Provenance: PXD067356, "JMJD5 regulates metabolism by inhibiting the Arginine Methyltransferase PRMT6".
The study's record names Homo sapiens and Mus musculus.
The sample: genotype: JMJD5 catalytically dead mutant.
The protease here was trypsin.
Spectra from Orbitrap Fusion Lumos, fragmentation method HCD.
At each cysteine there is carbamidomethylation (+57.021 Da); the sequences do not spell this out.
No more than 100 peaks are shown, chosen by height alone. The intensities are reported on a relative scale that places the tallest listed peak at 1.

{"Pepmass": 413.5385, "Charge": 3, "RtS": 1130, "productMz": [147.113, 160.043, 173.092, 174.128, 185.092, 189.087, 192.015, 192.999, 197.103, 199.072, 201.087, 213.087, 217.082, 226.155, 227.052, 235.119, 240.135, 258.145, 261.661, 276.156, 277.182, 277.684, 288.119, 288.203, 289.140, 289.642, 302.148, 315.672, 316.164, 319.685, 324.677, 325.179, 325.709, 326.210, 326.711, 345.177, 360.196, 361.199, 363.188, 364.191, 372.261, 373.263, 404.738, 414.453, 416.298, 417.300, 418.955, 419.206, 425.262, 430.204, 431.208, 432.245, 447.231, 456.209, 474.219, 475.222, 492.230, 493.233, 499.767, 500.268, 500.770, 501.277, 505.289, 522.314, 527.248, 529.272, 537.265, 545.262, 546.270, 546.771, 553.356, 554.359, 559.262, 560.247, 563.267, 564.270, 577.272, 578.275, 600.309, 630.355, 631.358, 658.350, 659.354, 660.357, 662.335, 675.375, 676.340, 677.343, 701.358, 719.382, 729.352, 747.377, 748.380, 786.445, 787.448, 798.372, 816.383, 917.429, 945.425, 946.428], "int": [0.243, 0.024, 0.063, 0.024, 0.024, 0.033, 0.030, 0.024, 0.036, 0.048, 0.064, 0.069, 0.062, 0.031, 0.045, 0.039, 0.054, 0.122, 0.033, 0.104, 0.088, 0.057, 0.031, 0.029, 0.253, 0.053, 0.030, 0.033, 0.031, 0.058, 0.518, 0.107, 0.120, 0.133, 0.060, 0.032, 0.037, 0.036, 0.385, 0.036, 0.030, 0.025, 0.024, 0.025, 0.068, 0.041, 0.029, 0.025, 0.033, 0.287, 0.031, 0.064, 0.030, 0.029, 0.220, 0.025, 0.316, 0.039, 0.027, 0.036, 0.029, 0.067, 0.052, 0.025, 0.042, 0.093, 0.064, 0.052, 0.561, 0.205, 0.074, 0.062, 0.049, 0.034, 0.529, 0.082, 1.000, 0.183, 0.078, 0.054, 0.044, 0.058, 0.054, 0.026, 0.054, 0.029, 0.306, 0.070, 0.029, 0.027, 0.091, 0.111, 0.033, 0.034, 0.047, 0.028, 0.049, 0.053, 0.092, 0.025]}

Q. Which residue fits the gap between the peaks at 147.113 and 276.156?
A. Difference 129.043, in line with glutamate (E) (residue mass 129.043).

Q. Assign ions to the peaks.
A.
| m/z | ion |
|---|---|
| 147.113 | y1 |
| 276.156 | y2 |
| 363.188 | y3 |
| 492.230 | y4 |
| 563.267 | y5 |
| 662.335 | y6 |
| 546.270 | y10++ |
| 577.272 | b5 |
| 289.140 | b5++ |
| 676.340 | b6 |
| 747.377 | b7 |
| 258.145 | y2-H2O |
| 345.177 | y3-H2O |
| 173.092 | y3-H2O++ |
| 474.219 | y4-H2O |
| 537.265 | y10-H2O++ |
| 559.262 | b5-H2O |
| 560.247 | b5-NH3 |
| 430.204 | b8-NH3++ |
| 719.382 | a7 |
| 189.087 | int. TD-CO |
| 199.072 | int. TD-H2O |
| 201.087 | int. AE |
| 217.082 | int. TD |
| 288.119 | int. AES |
| 289.642 | b5++ isotope |
| 364.191 | y3 isotope |
| 475.222 | y4-H2O isotope |
| 493.233 | y4 isotope |
| 546.771 | y10++ isotope |
| 564.270 | y5 isotope |
| 578.275 | b5 isotope |
| 677.343 | b6 isotope |
| 748.380 | b7 isotope |

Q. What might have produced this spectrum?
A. FGRTDVAESEK, 0.99
Further peaks fit a co-eluting peptide: GRTETLKPDPHLRK (4+), giving y3 416.298, y4 553.356, b6 658.350, b7 786.445